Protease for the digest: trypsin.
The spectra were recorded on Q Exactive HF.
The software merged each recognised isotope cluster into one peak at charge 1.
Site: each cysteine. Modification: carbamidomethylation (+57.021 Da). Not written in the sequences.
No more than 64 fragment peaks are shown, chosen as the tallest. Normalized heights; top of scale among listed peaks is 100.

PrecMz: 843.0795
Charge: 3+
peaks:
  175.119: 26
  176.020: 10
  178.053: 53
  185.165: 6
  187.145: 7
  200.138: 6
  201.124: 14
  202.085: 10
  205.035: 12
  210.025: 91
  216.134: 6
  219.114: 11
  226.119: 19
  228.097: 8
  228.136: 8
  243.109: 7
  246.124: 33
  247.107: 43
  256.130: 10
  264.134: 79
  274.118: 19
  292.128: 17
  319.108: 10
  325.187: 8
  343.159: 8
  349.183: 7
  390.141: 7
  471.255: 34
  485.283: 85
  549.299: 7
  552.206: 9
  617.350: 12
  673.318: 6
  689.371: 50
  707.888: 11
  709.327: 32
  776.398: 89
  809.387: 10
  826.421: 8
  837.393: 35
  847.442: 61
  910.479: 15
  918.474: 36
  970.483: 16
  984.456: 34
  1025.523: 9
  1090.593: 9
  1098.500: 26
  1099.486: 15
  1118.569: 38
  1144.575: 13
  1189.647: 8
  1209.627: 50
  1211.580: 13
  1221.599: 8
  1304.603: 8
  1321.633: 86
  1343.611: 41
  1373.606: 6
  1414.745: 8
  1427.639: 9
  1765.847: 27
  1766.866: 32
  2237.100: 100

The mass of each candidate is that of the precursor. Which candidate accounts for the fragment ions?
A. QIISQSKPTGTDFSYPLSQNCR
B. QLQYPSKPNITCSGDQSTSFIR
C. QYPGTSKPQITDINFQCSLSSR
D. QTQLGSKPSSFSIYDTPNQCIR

Chosen: C (QYPGTSKPQITDINFQCSLSSR). Per candidate, the matched b and y ions number 1 for A, 1 for B, 12 for C and 2 for D.

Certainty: 99%
Fragment assignments: a2 = 264.134, y20²⁺ = 1118.569, y7 = 837.393, y8 = 984.456, internal PGTSK = 471.255, y6 = 709.327, y15+i = 1766.866, y15 = 1765.847, y9 = 1098.500, y1 = 175.119, b2-H2O = 274.118, b2 = 292.128, y10 = 1211.580, internal PGT = 256.130, y12 = 1427.639, internal DIN = 343.159, y5 = 549.299, y3 = 349.183